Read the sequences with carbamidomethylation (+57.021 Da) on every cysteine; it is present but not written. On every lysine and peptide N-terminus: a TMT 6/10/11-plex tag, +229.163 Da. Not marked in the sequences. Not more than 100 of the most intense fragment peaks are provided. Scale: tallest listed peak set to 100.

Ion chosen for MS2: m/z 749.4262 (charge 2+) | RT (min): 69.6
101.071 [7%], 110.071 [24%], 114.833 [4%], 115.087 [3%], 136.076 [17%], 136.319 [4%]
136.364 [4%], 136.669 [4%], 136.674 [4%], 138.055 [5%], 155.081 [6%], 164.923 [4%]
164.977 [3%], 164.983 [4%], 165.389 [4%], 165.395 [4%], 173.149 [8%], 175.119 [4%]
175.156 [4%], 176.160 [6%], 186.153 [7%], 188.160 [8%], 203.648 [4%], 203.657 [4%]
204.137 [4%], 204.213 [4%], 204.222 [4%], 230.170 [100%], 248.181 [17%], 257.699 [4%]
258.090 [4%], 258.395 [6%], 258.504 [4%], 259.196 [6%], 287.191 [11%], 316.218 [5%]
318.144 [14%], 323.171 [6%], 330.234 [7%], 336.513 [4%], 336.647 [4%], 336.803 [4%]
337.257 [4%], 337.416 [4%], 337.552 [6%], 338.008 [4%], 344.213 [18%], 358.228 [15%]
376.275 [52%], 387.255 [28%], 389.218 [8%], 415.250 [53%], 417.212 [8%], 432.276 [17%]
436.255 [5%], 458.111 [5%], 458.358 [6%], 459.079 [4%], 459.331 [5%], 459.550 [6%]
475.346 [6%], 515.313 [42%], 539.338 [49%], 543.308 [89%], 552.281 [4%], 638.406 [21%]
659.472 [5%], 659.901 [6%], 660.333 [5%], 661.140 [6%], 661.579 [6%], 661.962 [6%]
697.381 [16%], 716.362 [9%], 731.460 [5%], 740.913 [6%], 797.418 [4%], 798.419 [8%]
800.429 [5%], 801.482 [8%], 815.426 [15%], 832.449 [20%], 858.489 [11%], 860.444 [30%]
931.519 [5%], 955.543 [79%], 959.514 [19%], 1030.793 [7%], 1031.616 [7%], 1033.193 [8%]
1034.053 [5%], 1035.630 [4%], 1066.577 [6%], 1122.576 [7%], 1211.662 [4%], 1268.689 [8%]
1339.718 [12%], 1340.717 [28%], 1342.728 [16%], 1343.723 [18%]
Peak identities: 230.17 (whole tag); 543.31 (b4); 955.54 (y6); 415.25 (b3); 376.28 (y1); 539.34 (y2); 515.31 (a4); 860.44 (b7); 387.26 (a3); 638.41 (y3); 832.45 (a7); 959.51 (b8); 344.21 (b2); 136.08 (immonium Y); 697.38 (b6); 318.14 (internal-PGY); 287.19 (b1); 858.49 (y5); 417.21 (internal-PGYV); 1122.58 (b9); 101.07 (immonium Q); 740.91 (parent-17(2+)); 259.20 (a1); 1066.58 (y7-17); 155.08 (internal-PG); 316.22 (a2); 931.52 (a8); 1211.66 (y9)
Best match: GGAQPGYVYK (99%)
Precursor mass error: -1.0 ppm
Explained intensity: 60%
From protein: Rho guanine nucleotide exchange factor 25 (Arhgef25, Q9CWR0)
Protein's organism: Mus musculus
Neutral mass: 1496.838 Da
Order taken from the database: none

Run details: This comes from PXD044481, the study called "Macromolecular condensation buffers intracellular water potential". Species of origin: Mus musculus. Conditions of this sample: material: primary lung fibroblasts; tmt channels: control, hypoosmotic, hyperosmotic, low temperature, high temperature (duplicates) mixed in one run. Cleavage enzyme: trypsin. Mass spectrometer Q Exactive, fragmentation HCD.